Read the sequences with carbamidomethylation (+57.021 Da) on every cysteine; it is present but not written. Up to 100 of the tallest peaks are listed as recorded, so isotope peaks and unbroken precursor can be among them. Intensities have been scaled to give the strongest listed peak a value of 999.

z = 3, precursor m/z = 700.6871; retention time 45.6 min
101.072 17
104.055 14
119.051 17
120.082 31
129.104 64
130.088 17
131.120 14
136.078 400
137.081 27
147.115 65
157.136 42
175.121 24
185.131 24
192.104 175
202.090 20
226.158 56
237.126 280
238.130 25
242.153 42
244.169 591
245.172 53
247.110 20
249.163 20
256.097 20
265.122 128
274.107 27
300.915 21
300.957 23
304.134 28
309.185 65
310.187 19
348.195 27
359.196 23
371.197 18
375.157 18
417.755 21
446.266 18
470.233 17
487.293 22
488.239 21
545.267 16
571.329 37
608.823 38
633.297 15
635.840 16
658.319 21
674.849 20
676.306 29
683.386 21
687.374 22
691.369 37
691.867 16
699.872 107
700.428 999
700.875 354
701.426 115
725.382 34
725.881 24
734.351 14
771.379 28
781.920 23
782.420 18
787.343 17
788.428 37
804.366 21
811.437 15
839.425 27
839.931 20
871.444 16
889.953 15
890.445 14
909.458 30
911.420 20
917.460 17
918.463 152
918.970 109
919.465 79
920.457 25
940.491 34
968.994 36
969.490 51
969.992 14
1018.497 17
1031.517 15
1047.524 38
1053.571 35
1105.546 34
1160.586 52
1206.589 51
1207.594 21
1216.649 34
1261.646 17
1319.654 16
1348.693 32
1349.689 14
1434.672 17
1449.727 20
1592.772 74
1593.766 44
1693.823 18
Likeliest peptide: YTGTDLTSTLQMTAEKDPK - high
Modified residues: none
Chemical formula: C89H146N22O34S
Calculated monoisotopic mass: 2099.0093 Da
Mass error: +14.4 ppm
Bonds covered: 16 of 18
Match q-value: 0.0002
Measured neutral mass: 2099.039 Da
Order taken from the database: Q11-M12, A14-E15
Assigned peaks:
- 244.169: y2
- 136.078: Y immonium
- 237.126: a2
- 918.463: y17²⁺
- 265.122: b2
- 918.970: y17²⁺ M+1
- 919.465: y17²⁺ M+2
- 147.115: y1
- 129.104: y1-H2O
- 226.158: y2-H2O
- 245.172: y2 M+1
- 1160.586: y10
- 969.490: y18²⁺ M+1
- 242.153: int LQ
- 1047.524: y9
- 788.428: y7
- 968.994: y18²⁺
- 725.382: y13²⁺
- 1348.693: y12
- 909.458: y17-H2O²⁺
- 304.134: b3-H2O
- 274.107: int GTD
- 839.425: y15²⁺
- 137.081: Y immonium M+1
- 238.130: a2 M+1
- 725.881: y13²⁺ M+1
- 359.196: y3
- 781.920: y14²⁺
- 687.374: y6
- 487.293: y4
- 247.110: b2-H2O
- 1449.727: y13
- 839.931: y15²⁺ M+1
- 674.849: y12²⁺
- 256.097: int GTD-H2O
- 375.157: int TGTD
- 782.420: y14²⁺ M+1
- 130.088: y1-NH3
- 470.233: int EKDP
- 1261.646: y11
- 101.072: Q immonium
- 871.444: b16²⁺
- 633.297: b6-H2O
- 889.953: y16²⁺
- 104.055: M immonium
- 734.351: b7-H2O
- 969.992: y18²⁺ M+2
- 1349.689: y12 M+1

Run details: Conditions of this sample: material: bacterial cells; medium: meat simulation medium; time: exponential growth phase. enzyme=trypsin. Fragment spectra were generated by HCD and measured on Q Exactive HF-X.